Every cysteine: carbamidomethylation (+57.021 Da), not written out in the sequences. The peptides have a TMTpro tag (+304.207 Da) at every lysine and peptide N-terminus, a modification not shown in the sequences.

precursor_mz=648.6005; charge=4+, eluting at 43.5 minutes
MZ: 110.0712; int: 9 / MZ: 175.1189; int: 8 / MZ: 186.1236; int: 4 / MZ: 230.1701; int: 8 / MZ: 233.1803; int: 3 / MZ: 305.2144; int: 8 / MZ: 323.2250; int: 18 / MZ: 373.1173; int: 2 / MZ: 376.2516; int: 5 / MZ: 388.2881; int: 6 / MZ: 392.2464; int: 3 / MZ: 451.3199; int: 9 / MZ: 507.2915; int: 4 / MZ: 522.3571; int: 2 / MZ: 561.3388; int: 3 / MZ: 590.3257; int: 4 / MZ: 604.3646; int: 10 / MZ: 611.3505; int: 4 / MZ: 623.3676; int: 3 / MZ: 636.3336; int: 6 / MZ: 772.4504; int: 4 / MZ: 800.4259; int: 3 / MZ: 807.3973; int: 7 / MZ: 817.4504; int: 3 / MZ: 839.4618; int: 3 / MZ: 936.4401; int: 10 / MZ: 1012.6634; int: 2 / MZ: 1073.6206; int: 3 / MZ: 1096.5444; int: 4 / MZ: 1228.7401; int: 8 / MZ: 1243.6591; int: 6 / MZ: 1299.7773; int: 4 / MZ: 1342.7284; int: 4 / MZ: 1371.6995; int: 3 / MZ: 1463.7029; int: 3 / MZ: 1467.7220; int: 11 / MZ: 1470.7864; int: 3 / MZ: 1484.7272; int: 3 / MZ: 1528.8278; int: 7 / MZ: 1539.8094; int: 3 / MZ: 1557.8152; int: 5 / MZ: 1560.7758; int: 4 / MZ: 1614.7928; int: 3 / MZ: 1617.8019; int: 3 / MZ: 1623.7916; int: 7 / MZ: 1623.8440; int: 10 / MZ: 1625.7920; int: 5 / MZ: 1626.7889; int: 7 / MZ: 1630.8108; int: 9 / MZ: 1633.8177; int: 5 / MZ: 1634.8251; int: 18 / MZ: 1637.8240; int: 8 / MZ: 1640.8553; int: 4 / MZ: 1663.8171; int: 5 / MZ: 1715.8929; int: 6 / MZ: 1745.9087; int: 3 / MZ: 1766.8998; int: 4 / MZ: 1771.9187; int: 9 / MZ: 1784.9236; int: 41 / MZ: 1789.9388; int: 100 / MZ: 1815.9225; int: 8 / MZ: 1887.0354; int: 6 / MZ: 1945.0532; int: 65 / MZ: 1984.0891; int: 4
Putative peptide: AMENGEIDQASEEKK, 90%
PTMs: only the fixed ones; Molecular formula: C91[13C]21H186N22[15N]6O38S; Monoisotopic mass: 2590.3730 Da; Precursor mass error: -0.0 ppm; Matched intensity: 11%; Bonds covered: 9 of 14; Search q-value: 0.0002; Protein's organism: Rattus norvegicus; Precursor neutral mass: 2590.373 Da; Stretches of unproven order: N4-G5, I7-Q9, S11-E12, E13-K14
Assignments: 305.2144 -> cleaved tag | 376.2516 -> b1 | 451.3199 -> y1 | 507.2915 -> b2 | 636.3336 -> b3 | 807.3973 -> b5 | 936.4401 -> b6 | 1012.6634 -> y3 | 1228.7401 -> y5 | 1299.7773 -> y6

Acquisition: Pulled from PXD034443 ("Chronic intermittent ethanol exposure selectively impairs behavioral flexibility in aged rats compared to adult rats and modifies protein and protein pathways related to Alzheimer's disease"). Species of origin: Rattus norvegicus. The protease here was trypsin. Instrument for these spectra: Q Exactive HF.